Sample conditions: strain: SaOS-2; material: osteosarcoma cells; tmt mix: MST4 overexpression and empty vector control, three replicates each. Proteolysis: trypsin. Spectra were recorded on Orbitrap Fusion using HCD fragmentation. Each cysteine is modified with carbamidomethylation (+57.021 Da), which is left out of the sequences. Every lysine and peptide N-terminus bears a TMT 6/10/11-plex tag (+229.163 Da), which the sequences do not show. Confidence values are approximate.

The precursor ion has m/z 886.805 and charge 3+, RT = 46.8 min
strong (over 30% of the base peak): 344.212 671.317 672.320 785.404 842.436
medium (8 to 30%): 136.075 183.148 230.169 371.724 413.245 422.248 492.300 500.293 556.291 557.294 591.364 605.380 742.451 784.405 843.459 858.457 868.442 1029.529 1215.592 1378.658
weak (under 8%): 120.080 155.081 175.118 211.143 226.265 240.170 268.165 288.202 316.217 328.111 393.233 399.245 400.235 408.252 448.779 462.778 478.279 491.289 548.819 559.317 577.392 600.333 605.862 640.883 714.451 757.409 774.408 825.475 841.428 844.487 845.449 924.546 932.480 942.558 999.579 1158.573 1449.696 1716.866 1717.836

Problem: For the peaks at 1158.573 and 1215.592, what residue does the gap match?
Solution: The step is 57.019; glycine (G) has residue mass 57.021 and matches it.

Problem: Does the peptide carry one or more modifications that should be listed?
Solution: No modifications to list.

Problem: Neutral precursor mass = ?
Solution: The m/z less the proton mass (1.00728), all multiplied by 3, is 2657.393 Da.

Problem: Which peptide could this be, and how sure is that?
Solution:
* YVIHTVGPIAYGEPSASQAAELR | firm, 99%

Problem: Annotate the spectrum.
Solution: y10 1029.53, b3 605.38, whole tag 230.17, b5^2+ 422.25, b7^2+ 500.29, b4^2+ 371.72, y12 1215.59, b5-H2O^2+ 413.25, b2 492.30, y13 1378.66, imm Y 136.08, y1 175.12, y14 1449.70, y2 288.20, b8^2+ 548.82, b7 999.58, y9 932.48, y7 774.41, b7-H2O^2+ 491.29, b5-H2O 825.48, b6-H2O^2+ 462.78, y17 1716.87, b1 393.23, y8 845.45, y11 1158.57, b6 942.56, b10^2+ 640.88, b6-H2O 924.55, y5 559.32, internal GPI 268.17, a3 577.39

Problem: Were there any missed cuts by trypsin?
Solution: No missed sites.

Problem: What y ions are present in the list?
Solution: y1, y2, y5, y7, y8, y9, y10, y11, y12, y13, y14 and y17.

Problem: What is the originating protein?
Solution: ADP-ribose glycohydrolase MACROD1 (MACROD1, Q9BQ69), residues 222 to 244.